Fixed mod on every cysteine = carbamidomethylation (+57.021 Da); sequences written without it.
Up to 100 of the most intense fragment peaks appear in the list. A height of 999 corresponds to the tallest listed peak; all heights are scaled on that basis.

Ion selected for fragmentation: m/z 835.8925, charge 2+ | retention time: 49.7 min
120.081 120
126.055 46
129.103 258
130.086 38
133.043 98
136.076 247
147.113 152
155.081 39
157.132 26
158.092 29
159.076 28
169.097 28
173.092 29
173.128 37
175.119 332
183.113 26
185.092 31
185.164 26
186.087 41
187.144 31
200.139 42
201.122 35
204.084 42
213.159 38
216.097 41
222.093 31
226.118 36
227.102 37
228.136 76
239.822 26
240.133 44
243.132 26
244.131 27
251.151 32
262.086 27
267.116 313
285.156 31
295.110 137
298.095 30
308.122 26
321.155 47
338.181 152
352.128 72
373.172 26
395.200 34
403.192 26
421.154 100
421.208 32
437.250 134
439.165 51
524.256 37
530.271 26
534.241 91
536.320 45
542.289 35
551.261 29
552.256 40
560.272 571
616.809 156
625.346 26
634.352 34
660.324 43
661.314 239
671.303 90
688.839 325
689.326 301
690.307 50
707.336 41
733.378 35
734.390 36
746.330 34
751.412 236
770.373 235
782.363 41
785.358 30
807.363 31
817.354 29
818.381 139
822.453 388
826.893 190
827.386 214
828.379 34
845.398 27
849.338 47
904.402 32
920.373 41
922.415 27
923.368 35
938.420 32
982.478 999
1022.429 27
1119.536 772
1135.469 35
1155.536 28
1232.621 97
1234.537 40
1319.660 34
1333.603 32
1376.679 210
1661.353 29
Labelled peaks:
- 175.119: y1
- 338.181: y2
- 437.250: y3
- 536.320: y4
- 751.412: y6
- 822.453: y7
- 982.478: y8
- 1119.536: y9
- 560.272: y9^2+
- 1232.621: y10
- 616.809: y10^2+
- 1319.660: y11
- 660.324: y11^2+
- 1376.679: y12
- 688.839: y12^2+
- 770.373: y13^2+
- 295.110: b2
- 352.128: b3
- 439.165: b4
- 552.256: b5
- 849.338: b7
- 920.373: b8
- 1135.469: b10
- 1234.537: b11
- 1333.603: b12
- 158.092: y1-NH3
- 321.155: y2-NH3
- 734.390: y6-NH3
- 551.261: y9-H2O^2+
- 421.154: b4-H2O
- 534.241: b5-H2O
- 671.303: b6-H2O
- 267.116: a2
- 524.256: a5
- 826.893: parent-H2O^2+
- 827.386: parent-NH3^2+
- 159.076: int. AS
- 173.128: int. SL-CO
- 183.113: int. SL-H2O
- 200.139: int. QV-CO
- 201.122: int. SL
- 216.097: int. SQ
- 228.136: int. QV
- 251.151: int. LH
- 298.095: int. HC
- 308.122: int. YGS
- 421.208: int. YGSL
- 133.043: immonium C(cam)
- 136.076: immonium Y
Top candidate: MYGSLHCASQVVYR
Conf.: 99%
Modifications: only the fixed ones
Theoretical neutral mass: 1669.7705 Da
Mass error: -0.0 ppm
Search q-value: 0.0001
Observed mass: 1669.770 Da

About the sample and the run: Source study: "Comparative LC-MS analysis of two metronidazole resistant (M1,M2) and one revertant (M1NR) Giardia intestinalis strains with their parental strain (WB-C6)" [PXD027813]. The sample was taken from Giardia lamblia ATCC 50803. Sample details: material: trophozoite cells; medium: TYI-S-33; strain: WB-C6; genotype: parental, metronidazole sensitive. The peptides result from digestion with trypsin. Precursors were fragmented using HCD; instrument: Q Exactive Plus.